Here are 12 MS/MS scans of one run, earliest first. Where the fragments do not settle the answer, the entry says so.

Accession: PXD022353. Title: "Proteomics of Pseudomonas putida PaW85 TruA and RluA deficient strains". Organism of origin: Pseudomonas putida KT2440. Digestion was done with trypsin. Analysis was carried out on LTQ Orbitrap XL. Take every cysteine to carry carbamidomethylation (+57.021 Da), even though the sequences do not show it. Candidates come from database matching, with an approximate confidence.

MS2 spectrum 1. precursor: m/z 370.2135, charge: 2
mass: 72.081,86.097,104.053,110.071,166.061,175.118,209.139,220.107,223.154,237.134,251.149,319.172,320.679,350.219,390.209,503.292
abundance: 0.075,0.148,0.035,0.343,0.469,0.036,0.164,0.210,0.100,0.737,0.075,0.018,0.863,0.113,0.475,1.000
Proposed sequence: VHLASGR (0.90)
Formula: C31H54N12O9
Monoisotopic mass: 738.4137 Da
Peak annotations:
- imm. V, 72.081
- imm. L/I, 86.097
- imm. H, 110.071
- y1, 175.118
- a2, 209.139
- internal HL-CO, 223.154
- b2, 237.134
- internal HL, 251.149
- y3, 319.172
- y6++, 320.679
- b3, 350.219
- y4, 390.209
- y5, 503.292

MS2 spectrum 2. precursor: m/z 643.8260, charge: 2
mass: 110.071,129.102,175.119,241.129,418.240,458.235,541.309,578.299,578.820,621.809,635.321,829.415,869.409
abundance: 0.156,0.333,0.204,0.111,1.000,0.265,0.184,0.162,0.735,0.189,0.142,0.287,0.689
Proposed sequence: TRAEPQADGSVR (0.85)
Formula: C51H87N19O20
Monoisotopic mass: 1285.6375 Da
Peak annotations:
- y1, 175.119
- b2-NH3, 241.129
- y4, 418.240
- b4, 458.235
- y8, 829.415
- b8, 869.409

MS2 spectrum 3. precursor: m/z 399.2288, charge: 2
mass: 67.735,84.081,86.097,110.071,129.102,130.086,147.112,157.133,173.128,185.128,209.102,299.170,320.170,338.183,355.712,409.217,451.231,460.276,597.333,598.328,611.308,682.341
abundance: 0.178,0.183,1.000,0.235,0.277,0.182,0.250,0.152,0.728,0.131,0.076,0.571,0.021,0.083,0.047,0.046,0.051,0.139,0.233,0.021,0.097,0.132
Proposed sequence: SLHALEK (0.90)
Formula: C35H60N10O11
Monoisotopic mass: 796.4443 Da
Peak annotations:
- imm. K-NH3, 84.081
- imm. L/I, 86.097
- imm. H, 110.071
- y1-H2O, 129.102
- y1-NH3, 130.086
- y1, 147.112
- internal AL-CO, 157.133
- a2, 173.128
- internal AL, 185.128
- internal HA, 209.102
- y5++, 299.170
- b3-H2O, 320.170
- b3, 338.183
- y6++, 355.712
- b4, 409.217
- internal HALE, 451.231
- y4, 460.276
- y5, 597.333

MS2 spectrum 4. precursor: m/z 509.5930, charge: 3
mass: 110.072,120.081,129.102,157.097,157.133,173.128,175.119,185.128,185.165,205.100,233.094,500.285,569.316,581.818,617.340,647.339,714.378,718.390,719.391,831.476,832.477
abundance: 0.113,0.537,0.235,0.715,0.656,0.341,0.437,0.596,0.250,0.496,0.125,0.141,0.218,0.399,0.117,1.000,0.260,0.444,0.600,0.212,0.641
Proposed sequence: no peptide assigned

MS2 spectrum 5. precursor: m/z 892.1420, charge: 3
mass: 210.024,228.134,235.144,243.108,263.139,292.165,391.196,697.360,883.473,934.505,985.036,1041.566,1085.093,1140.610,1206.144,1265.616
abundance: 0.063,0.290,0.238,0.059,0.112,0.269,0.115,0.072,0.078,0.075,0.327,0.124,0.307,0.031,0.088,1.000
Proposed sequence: no peptide assigned

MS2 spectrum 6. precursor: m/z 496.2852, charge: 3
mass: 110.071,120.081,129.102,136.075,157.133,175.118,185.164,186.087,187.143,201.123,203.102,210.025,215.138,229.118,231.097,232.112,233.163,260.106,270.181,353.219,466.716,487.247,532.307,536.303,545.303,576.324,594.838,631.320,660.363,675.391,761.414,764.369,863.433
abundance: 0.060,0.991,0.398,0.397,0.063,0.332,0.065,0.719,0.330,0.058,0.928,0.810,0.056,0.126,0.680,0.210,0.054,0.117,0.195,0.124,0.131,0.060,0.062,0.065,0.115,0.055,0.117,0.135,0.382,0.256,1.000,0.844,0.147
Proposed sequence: ANLVEATLVCLKR (0.95)
Formula: C64H115N19O19S
Monoisotopic mass: 1485.8337 Da
Peak annotations:
- y1, 175.118
- b2, 186.087
- y9-H2O++, 536.303
- y9++, 545.303
- y4, 576.324
- y10++, 594.838
- y5, 675.391

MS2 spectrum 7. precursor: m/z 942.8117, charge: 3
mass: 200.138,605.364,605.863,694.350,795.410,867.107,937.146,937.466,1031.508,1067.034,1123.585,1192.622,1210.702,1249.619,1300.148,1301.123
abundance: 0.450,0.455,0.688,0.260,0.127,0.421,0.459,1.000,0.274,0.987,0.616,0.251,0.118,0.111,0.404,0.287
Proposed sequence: NITDHLAVLRPHCWLMIGHCGGLR (0.60)
Peak annotations:
- a2, 200.138
- b6, 694.350
- precursor-NH3+++, 937.146
- y17++, 1031.508
- y18++, 1067.034
- y19++, 1123.585
- y21++, 1249.619
- y22++, 1300.148

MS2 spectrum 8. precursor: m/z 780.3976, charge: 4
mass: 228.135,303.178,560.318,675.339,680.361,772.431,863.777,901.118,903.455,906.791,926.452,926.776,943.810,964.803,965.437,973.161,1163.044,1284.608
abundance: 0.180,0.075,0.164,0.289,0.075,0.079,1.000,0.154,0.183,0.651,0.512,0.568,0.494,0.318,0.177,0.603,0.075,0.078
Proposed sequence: unidentified

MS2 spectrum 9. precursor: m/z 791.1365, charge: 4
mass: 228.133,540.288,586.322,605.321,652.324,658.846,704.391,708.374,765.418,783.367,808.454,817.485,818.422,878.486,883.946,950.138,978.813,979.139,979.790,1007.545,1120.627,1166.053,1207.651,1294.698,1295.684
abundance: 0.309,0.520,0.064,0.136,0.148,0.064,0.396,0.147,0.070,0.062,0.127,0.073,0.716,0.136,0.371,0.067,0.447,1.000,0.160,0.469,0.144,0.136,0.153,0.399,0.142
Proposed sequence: NLSFELKDESTMMGYVLDDKMKPEAAAK (0.60)
Peak annotations:
- b2, 228.133
- y6, 586.322
- y12++, 658.846
- y13++, 708.374
- b14-H2O++, 783.367
- y15++, 818.422
- y16++, 883.946
- y26+++, 978.813
- y26+++ isotope, 979.139

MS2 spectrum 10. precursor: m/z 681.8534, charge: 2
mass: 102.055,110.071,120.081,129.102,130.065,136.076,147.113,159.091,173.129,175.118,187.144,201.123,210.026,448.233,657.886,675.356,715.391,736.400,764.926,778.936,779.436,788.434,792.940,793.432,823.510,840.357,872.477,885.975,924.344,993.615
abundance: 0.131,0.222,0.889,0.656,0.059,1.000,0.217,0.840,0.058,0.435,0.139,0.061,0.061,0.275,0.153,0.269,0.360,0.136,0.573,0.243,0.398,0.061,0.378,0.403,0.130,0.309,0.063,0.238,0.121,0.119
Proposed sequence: no confident match

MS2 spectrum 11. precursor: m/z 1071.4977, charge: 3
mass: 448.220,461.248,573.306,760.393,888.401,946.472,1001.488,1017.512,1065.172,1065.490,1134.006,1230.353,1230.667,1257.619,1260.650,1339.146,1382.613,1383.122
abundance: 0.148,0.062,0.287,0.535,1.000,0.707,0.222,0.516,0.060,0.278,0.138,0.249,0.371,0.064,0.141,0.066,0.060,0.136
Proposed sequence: no peptide assigned

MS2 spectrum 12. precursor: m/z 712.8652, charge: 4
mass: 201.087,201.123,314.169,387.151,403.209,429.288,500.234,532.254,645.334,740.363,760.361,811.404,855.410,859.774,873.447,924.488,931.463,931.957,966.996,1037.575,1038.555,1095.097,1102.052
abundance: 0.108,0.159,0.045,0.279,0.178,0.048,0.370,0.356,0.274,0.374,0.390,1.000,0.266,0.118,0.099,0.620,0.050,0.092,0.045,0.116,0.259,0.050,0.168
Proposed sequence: DGVDAMALLEEHRPDVLLLDIEMPR with an M+1 precursor (0.60); DGVDAM[+15.9949]AQLEVHRPDVLLLDIEMPR (0.30)
The evidence is split between these peptides.
Peak annotations (top candidate):
- y5-H2O++, 314.169
- b4, 387.151
- y3, 403.209
- y4, 532.254
- y5, 645.334
- y6, 760.361
- y7, 873.447
- b17++, 931.463
- b17++ isotope, 931.957
- b20++, 1102.052